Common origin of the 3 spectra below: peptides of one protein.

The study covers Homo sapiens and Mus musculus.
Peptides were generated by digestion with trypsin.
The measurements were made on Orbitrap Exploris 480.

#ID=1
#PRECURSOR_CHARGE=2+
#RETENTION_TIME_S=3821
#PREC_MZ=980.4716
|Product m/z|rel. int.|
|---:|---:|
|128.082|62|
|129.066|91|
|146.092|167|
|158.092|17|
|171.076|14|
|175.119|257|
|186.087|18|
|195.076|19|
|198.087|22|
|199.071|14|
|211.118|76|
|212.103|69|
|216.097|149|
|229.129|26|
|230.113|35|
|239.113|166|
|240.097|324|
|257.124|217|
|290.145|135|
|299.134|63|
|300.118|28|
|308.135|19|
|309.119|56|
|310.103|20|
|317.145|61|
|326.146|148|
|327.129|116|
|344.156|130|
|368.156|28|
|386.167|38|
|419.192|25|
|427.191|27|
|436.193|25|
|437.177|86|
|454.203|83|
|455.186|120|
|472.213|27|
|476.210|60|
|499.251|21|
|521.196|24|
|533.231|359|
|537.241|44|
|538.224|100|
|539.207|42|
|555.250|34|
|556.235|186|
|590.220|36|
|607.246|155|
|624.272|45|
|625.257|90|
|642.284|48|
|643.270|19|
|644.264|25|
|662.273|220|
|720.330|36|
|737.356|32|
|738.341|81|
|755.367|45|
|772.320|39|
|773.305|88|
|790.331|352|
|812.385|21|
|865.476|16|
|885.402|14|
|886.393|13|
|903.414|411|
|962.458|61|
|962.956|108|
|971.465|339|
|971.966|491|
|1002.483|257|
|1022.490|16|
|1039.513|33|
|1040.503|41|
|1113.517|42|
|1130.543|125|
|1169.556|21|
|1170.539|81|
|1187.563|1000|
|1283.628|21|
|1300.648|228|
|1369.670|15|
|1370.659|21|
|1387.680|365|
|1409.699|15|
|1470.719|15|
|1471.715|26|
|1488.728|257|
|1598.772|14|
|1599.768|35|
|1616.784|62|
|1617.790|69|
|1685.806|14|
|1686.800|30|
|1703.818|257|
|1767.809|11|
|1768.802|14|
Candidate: QQSQTSIGQVIQEGGEDR - very strong, 99%
Explained peaks: 175.119 is y1; 290.145 is y2; 419.192 is y3; 476.210 is y4; 533.231 is y5; 662.273 is y6; 790.331 is y7; 903.414 is y8; 1002.483 is y9; 1130.543 is y10; 1187.563 is y11; 1300.648 is y12; 1387.680 is y13; 1488.728 is y14; 1616.784 is y15; 1703.818 is y16; 257.124 is b2; 344.156 is b3; 472.213 is b4; 158.092 is y1-17; 644.264 is y6-18; 772.320 is y7-18; 773.305 is y7-17; 885.402 is y8-18; 886.393 is y8-17; 1113.517 is y10-17; 1169.556 is y11-18; 1170.539 is y11-17; 1283.628 is y12-17; 1369.670 is y13-18; 1370.659 is y13-17; 1470.719 is y14-18; 1598.772 is y15-18; 1599.768 is y15-17; 1685.806 is y16-18; 1686.800 is y16-17; 239.113 is b2-18; 240.097 is b2-17; 326.146 is b3-18; 327.129 is b3-17; 454.203 is b4-18; 455.186 is b4-17; 555.250 is b5-18; 556.235 is b5-17; 642.284 is b6-18; 643.270 is b6-17; 755.367 is b7-18; 812.385 is b8-18; 1039.513 is b10-18; 1040.503 is b10-17; 1409.699 is b13-18; 1767.809 is b17-18; 1768.802 is b17-17; 229.129 is a2; 971.465 is precursor-18^2+; 971.966 is precursor-17^2+; 186.087 is int GQ; 198.087 is int QS-18; 212.103 is int QT-18; 216.097 is int QS; 230.113 is int QT; 299.134 is int SQT-18; 317.145 is int SQT; 1471.715 is y14-18 isotope; 1617.790 is y15 isotope

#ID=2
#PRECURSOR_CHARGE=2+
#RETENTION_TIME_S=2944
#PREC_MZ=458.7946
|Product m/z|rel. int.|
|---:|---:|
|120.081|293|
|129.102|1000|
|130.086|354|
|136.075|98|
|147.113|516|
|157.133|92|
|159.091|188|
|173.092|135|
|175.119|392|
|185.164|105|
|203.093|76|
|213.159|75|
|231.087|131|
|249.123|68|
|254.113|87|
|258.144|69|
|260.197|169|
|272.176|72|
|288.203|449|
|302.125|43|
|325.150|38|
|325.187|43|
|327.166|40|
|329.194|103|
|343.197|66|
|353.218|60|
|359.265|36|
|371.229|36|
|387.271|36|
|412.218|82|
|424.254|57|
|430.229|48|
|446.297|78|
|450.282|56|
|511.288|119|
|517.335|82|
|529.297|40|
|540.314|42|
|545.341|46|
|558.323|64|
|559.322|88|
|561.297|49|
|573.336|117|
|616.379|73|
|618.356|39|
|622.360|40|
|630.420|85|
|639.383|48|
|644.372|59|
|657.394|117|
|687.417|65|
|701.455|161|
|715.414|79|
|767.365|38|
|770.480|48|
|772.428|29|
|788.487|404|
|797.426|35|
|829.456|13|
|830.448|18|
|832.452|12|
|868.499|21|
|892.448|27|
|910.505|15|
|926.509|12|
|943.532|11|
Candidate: KSALASVIK - very strong, 99%
Explained peaks: 147.113 is y1; 260.197 is y2; 359.265 is y3; 446.297 is y4; 517.335 is y5; 630.420 is y6; 701.455 is y7; 788.487 is y8; 558.323 is b6; 657.394 is b7; 770.480 is b8; 129.102 is y1-18; 130.086 is y1-17; 540.314 is b6-18; 639.383 is b7-18; 450.282 is precursor-17^2+; 258.144 is int ASV; 343.197 is int SALA; 371.229 is int LASV

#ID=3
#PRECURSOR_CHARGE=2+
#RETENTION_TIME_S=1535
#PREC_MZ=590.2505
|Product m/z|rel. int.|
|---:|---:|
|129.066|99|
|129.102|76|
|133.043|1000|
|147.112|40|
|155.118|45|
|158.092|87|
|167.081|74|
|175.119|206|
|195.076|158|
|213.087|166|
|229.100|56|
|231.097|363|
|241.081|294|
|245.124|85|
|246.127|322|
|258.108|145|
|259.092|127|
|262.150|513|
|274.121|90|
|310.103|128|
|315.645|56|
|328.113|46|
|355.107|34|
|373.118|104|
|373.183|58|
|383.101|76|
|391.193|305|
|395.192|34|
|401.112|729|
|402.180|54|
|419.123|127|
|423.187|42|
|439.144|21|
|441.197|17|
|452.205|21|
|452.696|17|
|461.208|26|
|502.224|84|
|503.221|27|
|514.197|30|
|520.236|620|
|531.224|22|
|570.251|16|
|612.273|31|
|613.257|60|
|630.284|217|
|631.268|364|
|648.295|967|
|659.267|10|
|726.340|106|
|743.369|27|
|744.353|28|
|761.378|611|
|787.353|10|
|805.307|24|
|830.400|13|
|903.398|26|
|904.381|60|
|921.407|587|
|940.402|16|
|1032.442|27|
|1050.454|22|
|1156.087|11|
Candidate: EEC(+57.02)LQEESR - very strong, 99%
Explained peaks: 175.119 is y1; 262.150 is y2; 391.193 is y3; 520.236 is y4; 648.295 is y5; 761.378 is y6; 921.407 is y7; 461.208 is y7^2+; 1050.454 is y8; 259.092 is b2; 419.123 is b3; 158.092 is y1-17; 245.124 is y2-17; 373.183 is y3-18; 502.224 is y4-18; 630.284 is y5-18; 631.268 is y5-17; 315.645 is y5-18^2+; 743.369 is y6-18; 744.353 is y6-17; 903.398 is y7-18; 904.381 is y7-17; 452.205 is y7-18^2+; 452.696 is y7-17^2+; 1032.442 is y8-18; 241.081 is b2-18; 401.112 is b3-18; 514.197 is b4-18; 231.097 is a2; 246.127 is int C(+57.02)L-28; 258.108 is int QE; 274.121 is int C(+57.02)L; 402.180 is int C(+57.02)LQ; 531.224 is int EC(+57.02)LQ; 133.043 is immonium C(cam)

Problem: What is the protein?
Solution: Intraflagellar transport protein 81 homolog (IFT81, Q8WYA0, Homo sapiens).

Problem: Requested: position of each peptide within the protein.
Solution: KSALASVIK (501-509), EECLQEESR (555-563), QQSQTSIGQVIQEGGEDR (656-673).

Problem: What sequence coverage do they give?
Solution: Sequence coverage is 5% (36 of 676 residues).